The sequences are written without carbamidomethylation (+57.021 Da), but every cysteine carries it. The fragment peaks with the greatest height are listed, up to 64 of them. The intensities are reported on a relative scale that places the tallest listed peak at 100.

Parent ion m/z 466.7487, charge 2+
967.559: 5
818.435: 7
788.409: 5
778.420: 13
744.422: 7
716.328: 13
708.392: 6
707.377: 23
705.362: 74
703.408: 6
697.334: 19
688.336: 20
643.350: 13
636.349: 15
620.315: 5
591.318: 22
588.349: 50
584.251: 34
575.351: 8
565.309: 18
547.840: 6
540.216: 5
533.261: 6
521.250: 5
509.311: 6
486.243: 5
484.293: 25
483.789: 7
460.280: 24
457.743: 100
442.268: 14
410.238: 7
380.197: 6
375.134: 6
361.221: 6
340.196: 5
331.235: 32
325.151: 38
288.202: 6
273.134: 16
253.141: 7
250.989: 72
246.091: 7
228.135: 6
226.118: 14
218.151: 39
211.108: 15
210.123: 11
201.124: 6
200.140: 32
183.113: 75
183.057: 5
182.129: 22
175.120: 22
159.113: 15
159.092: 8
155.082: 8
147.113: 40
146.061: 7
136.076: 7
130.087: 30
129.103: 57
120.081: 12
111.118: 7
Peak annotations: none made
Matches: no confident match
Measured neutral mass: 931.483 Da

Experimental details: The biological source of the sample is Homo sapiens. The fragmentation method was HCD.